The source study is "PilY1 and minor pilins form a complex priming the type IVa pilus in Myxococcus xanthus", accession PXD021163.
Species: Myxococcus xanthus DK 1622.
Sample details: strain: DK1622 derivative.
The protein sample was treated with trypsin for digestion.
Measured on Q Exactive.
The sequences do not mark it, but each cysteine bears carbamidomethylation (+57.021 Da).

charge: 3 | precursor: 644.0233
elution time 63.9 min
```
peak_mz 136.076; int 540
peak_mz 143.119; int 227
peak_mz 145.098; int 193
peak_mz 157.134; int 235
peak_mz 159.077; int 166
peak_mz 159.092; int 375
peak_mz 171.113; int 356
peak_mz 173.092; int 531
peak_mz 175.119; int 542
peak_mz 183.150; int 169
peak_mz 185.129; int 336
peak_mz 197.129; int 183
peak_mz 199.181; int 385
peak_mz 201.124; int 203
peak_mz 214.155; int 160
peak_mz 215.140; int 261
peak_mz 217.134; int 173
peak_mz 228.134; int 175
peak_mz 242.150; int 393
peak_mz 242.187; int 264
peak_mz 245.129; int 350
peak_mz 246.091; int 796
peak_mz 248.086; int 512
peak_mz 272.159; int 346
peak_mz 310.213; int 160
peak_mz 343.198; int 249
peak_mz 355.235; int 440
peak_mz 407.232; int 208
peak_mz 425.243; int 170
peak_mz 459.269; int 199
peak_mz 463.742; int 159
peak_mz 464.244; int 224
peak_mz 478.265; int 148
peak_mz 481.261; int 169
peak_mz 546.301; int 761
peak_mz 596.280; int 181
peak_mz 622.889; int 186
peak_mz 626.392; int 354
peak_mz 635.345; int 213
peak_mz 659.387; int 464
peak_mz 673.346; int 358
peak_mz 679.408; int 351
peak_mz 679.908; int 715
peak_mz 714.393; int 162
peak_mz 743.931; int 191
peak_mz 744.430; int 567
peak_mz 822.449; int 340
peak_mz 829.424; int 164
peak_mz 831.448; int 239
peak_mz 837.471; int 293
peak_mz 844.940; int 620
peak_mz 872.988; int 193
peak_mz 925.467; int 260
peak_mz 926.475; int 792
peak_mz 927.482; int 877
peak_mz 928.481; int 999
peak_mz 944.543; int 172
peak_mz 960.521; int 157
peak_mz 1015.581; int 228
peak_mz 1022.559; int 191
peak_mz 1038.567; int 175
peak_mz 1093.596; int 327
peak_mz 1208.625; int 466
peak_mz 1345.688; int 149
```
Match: LKPFVHDASLYLSGQVR
Estimated probability: 99%
Elemental formula: C89H140N24O24
Calculated monoisotopic mass: 1929.0472 Da
Error: +0.4 ppm
Share of listed intensity explained: 29%
Bonds covered: 10 of 16
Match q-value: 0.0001
Protein's organism: Myxococcus xanthus
Neutral mass: 1929.048 Da
Labelled peaks: y5 (546.301), y15(2+) (844.940), y1 (175.119), Imm-Y (136.076), y11 (1208.625), y6 (659.387), y12(2+) (673.346), int(ASL) (272.159), y7 (822.449), y10 (1093.596), b7 (837.471), b2 (242.187), y4 (459.269), y9 (1022.559), int(PFVHD) (596.280), y12 (1345.688)